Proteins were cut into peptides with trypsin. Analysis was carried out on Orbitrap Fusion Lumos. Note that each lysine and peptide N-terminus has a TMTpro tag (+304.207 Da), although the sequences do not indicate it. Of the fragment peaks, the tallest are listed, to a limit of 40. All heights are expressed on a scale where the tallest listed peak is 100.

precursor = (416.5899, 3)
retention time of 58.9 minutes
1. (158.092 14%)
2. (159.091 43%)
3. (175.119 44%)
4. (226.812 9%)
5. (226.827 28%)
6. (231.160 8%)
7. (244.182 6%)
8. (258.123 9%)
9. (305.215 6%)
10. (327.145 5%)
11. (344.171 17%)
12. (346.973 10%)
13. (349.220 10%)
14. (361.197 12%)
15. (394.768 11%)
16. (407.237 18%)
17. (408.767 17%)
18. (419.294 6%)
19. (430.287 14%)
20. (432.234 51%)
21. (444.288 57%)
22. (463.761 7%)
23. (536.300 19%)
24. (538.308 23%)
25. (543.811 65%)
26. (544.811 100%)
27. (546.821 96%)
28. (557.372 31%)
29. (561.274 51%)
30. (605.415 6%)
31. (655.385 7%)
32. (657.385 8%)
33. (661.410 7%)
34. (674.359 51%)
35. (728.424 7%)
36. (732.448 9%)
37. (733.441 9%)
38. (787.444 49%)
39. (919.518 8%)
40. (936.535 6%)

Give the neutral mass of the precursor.
Neutral mass: 1246.748 Da; formula: (m/z − 1.00728) × 3.

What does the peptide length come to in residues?
7 residues.

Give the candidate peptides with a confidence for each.
RILEAWR [0.99]

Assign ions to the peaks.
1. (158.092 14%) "y1-17"
2. (159.091 43%) "immonium W"
3. (175.119 44%) "y1"
4. (226.812 9%) "?"
5. (226.827 28%) "?"
6. (231.160 8%) "b1^2"
7. (244.182 6%) "?"
8. (258.123 9%) "internal-AW"
9. (305.215 6%) "whole tag"
10. (327.145 5%) "?"
11. (344.171 17%) "y2-17"
12. (346.973 10%) "?"
13. (349.220 10%) "?"
14. (361.197 12%) "y2"
15. (394.768 11%) "?"
16. (407.237 18%) "?"
17. (408.767 17%) "b4^2"
18. (419.294 6%) "?"
19. (430.287 14%) "?"
20. (432.234 51%) "y3"
21. (444.288 57%) "b5^2"
22. (463.761 7%) "?"
23. (536.300 19%) "?"
24. (538.308 23%) "?"
25. (543.811 65%) "?"
26. (544.811 100%) "?"
27. (546.821 96%) "?"
28. (557.372 31%) "b2-17"
29. (561.274 51%) "y4"
30. (605.415 6%) "?"
31. (655.385 7%) "?"
32. (657.385 8%) "?"
33. (661.410 7%) "?"
34. (674.359 51%) "y5"
35. (728.424 7%) "?"
36. (732.448 9%) "?"
37. (733.441 9%) "?"
38. (787.444 49%) "y6"
39. (919.518 8%) "?"
40. (936.535 6%) "?"

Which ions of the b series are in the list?
b1, b4 and b5.

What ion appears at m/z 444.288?
Peak at m/z 444.288, assigned b5^2: the first 5 residues (RILEA), charge 2+.

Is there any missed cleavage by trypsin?
The number of missed sites is 1: after R1.

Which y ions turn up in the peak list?
y1, y2, y3, y4, y5 and y6.